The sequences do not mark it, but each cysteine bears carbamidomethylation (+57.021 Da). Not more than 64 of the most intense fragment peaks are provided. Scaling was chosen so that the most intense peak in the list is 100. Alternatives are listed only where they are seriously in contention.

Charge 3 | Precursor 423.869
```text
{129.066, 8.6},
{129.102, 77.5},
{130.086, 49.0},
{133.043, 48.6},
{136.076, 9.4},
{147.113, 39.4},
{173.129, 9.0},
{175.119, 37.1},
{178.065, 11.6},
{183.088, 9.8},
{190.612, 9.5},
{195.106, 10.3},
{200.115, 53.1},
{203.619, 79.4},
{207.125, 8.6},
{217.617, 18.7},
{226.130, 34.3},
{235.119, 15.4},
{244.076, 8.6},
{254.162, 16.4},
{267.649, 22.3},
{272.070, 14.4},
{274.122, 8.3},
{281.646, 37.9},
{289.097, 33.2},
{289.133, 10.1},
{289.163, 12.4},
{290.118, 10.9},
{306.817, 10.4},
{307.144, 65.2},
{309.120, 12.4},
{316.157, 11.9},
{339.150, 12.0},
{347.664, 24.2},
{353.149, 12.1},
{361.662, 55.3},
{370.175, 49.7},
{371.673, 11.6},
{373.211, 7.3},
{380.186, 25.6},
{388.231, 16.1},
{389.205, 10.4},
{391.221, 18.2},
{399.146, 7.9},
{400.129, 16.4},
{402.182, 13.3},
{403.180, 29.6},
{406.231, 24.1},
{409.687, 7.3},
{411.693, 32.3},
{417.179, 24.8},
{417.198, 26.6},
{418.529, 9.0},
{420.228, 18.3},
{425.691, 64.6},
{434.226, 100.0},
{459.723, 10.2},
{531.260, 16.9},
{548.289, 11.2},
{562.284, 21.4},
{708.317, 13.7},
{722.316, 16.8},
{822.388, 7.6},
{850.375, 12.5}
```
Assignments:
y1 +K: 147.113
y2 +C: 307.144
y3 +I: 420.228
y4 +Q: 548.289
y5 +C: 708.317
b1 +[Carbamyl]-R: 200.115
b3 +PH: 434.226
b3^2: 217.617
b4 +Q: 562.284
b4^2: 281.646
b5 +C: 722.316
b5^2: 361.662
b6 +Q: 850.375
b6^2: 425.691
y1-H2O: 129.102
y1-NH3: 130.086
y2-H2O: 289.133
y2-NH3: 290.118
y4-NH3: 531.260
b3-NH3: 417.198
b5-NH3^2: 353.149
b6-NH3^2: 417.179
a3: 406.231
internal PH-CO: 207.125
internal PH: 235.119
internal IC: 274.122
internal QC: 289.097
internal CQI: 402.182
imm C(cam): 133.043
Top candidate: [Carbamyl]-RPHQCQICK
Reliability: secure
Chemical formula: C50H84N20O15S2
Monoisotopic mass: 1268.5866 Da
Share of listed intensity explained: 59%
Source protein: Zinc finger E-box-binding homeobox 2 (ZEB2, O60315)
Protein positions: 1025-1033
Protein's organism: Homo sapiens
Precursor neutral mass: 1268.585 Da
Order taken from the database: P2-H3

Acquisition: Species sampled: Homo sapiens. Sample details: clinical group: histologically normal; time: adult; material: monocytes; extract: basic reversed-phase peptide fractionation; method: basic reversed-phase fractionation, LTQ Orbitrap Elite; fraction: 10. Protein cleavage by trypsin. MS/MS fragmentation: HCD.